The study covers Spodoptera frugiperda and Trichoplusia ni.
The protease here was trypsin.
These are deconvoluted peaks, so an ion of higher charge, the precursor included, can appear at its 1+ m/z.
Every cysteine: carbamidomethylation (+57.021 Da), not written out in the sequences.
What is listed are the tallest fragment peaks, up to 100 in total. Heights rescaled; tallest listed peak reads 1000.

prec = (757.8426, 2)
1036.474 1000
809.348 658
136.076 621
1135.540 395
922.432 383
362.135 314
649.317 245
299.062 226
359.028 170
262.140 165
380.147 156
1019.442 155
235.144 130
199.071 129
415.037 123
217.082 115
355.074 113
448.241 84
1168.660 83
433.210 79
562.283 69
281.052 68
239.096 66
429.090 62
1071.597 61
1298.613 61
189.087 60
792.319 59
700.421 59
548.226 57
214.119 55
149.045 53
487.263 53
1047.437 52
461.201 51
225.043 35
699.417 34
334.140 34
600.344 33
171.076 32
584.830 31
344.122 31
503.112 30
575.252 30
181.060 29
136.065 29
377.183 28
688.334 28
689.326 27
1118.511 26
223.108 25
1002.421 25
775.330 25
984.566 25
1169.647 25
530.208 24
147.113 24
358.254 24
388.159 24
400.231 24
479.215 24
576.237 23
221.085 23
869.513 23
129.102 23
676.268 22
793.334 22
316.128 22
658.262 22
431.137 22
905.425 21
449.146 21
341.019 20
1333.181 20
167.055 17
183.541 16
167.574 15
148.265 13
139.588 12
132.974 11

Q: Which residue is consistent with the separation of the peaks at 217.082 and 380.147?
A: Subtraction gives 163.065, which matches the residue mass of tyrosine (Y) (163.063).

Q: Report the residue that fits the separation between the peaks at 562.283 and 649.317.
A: The difference is 87.034, which corresponds to serine (S), residue mass 87.032.

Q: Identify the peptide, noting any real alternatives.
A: ESYVNLCSNSVDK
Estimated confidence: 0.99

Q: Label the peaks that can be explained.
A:
m/z 129.102: y1-H2O
m/z 136.076: immonium Y
m/z 147.113: y1
m/z 189.087: a2
m/z 199.071: b2-H2O
m/z 214.119: internal VN
m/z 217.082: b2
m/z 262.140: y2
m/z 362.135: b3-H2O
m/z 377.183: internal YVN
m/z 380.147: b3
m/z 448.241: y4
m/z 449.146: internal CSNS
m/z 461.201: b4-H2O
m/z 479.215: b4
m/z 562.283: y5
m/z 575.252: b5-H2O
m/z 576.237: b5-NH3
m/z 649.317: y6
m/z 688.334: b6-H2O
m/z 792.319: y7-NH3
m/z 809.348: y7
m/z 922.432: y8
m/z 1019.442: y9-NH3
m/z 1036.474: y9
m/z 1118.511: y10-NH3
m/z 1135.540: y10
m/z 1298.613: y11